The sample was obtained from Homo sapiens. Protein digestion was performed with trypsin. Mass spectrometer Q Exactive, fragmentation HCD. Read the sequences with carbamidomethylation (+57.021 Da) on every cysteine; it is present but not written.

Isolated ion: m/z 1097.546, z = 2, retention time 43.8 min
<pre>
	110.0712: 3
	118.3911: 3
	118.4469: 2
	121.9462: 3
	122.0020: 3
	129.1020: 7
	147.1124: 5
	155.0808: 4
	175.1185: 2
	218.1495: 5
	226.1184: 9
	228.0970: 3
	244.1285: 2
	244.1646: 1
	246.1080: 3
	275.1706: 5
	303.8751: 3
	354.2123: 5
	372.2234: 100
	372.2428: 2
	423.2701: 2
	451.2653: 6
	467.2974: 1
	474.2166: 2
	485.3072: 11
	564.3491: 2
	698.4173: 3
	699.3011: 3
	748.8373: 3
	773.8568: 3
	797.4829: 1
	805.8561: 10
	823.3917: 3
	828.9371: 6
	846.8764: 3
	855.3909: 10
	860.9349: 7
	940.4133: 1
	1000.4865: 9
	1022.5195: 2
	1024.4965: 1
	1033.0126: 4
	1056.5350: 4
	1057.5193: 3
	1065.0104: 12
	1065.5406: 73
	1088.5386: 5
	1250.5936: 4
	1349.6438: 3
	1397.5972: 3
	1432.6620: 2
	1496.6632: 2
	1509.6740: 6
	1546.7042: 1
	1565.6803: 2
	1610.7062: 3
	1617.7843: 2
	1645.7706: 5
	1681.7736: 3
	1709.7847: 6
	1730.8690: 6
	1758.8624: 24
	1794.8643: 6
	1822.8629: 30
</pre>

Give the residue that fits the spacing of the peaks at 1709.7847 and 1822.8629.
The interval measures 113.0782 and matches leucine or isoleucine (L/I), residue mass 113.0841.

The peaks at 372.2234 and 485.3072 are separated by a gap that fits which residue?
The gap amounts to 113.0838; the matching residue is leucine or isoleucine (L/I) at residue mass 113.0841.

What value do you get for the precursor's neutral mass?
2193.077 Da, found by subtracting 1.00728 from the m/z and multiplying the difference by 2.

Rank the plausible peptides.
SSALDM(+15.99)ENFRTEVNVLPGAK, near certain

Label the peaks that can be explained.
129.1020 [y1-H2O]; 147.1124 [y1]; 155.0808 [int PG]; 218.1495 [y2]; 226.1184 [int PGA]; 228.0970 [b3-H2O]; 246.1080 [b3]; 275.1706 [y3]; 354.2123 [y4-H2O]; 372.2234 [y4]; 474.2166 [b5]; 485.3072 [y5]; 698.4173 [y7]; 699.3011 [b12^2]; 748.8373 [b13^2]; 797.4829 [y8]; 805.8561 [b14^2]; 828.9371 [y15-CH4SO^2]; 846.8764 [b15-NH3^2]; 855.3909 [b15^2]; 860.9349 [y15^2]; 1024.4965 [b19^2]; 1065.5406 [precursor-CH4SO^2]; 1088.5386 [precursor-H2O^2]; 1397.5972 [b12]; 1432.6620 [b13-CH4SO]; 1496.6632 [b13]; 1546.7042 [b14-CH4SO]; 1610.7062 [b14]; 1645.7706 [b15-CH4SO]; 1681.7736 [a15]; 1709.7847 [b15]; 1758.8624 [b16-CH4SO]; 1794.8643 [a16]; 1822.8629 [b16]

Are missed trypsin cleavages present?
Yes: after R10 (1 in all).

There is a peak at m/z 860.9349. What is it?
What appears at m/z 860.9349 is y15^2, namely the last 15 residues (MENFRTEVNVLPGAK), charge 2+.